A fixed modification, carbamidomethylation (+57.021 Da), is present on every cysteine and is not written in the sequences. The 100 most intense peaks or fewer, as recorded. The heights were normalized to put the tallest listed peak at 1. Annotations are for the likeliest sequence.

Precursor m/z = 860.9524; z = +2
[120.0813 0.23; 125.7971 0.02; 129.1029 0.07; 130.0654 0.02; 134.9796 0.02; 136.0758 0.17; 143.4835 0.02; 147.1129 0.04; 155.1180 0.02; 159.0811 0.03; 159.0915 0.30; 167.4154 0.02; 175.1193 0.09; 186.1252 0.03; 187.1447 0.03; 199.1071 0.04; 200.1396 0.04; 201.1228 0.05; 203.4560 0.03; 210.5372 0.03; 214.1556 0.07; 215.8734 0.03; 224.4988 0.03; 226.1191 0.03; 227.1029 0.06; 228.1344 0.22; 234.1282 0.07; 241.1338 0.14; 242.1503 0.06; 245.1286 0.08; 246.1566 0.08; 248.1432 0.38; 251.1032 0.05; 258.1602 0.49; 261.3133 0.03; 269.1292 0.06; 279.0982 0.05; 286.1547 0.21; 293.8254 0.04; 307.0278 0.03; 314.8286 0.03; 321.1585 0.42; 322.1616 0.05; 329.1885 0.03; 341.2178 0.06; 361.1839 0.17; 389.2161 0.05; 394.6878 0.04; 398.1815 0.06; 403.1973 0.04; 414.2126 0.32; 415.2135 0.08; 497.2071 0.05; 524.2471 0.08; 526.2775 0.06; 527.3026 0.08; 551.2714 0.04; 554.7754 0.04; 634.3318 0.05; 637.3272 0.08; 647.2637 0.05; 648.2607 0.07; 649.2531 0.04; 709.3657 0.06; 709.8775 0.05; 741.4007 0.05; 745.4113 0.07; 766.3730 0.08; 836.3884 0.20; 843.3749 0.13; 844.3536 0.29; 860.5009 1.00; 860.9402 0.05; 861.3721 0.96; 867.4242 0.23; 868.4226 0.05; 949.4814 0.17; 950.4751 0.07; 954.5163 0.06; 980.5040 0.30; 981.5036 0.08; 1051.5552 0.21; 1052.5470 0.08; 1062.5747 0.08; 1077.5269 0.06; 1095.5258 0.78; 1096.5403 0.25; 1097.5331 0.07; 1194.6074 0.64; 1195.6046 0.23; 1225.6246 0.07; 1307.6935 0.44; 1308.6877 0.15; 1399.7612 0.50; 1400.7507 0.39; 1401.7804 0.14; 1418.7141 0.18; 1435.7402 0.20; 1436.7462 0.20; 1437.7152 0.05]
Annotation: 1095.53 is y9, 1194.61 is y10, 258.16 is a2, 1307.69 is y11, 414.21 is b3, 980.50 is y8, 159.09 is imm. W, 1195.60 is y10 iso1, 867.42 is y7, 228.13 is int. VQ, 286.15 is b2, 1436.75 is y12 iso1, 1435.74 is y12, 1418.71 is y12-NH3, 136.08 is imm. Y, 361.18 is y3, 1308.69 is y11 iso1, 175.12 is y1, 766.37 is y6, 527.30 is b4, 524.25 is y4, 637.33 is y5, 981.50 is y8 iso1, 415.21 is b3 iso1, 214.16 is int. QL-CO, 341.22 is int. VQL, 242.15 is int. QL, 1077.53 is y9-H2O, 709.37 is y12-H2O++, 741.40 is b6, 868.42 is y7 iso1, 200.14 is int. VQ-CO
Possible peptides:
  WVQLVDLTEIYGER (prob. 99%)
Modified residues: none
Formula: C79H121N19O24
Error: +4.1 ppm
Share of listed intensity explained: 44%
Backbone bonds with an ion: 11 of 13
Protein match: General transcription factor 3C polypeptide 4 (GTF3C4, Q9UKN8)
Residues the ladder does not order: W1-V2, G12-E13

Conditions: Sample: Homo sapiens. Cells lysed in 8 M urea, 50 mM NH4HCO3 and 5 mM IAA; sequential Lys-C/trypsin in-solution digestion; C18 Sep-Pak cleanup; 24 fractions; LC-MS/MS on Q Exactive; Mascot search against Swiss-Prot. Sample details: run type: fraction series; strain: Hep3B; material: cells; health: hepatocellular carcinoma; method: Q Exactive, data-dependent LC-MS/MS; fraction: fraction 14. Method used for fragmentation: HCD.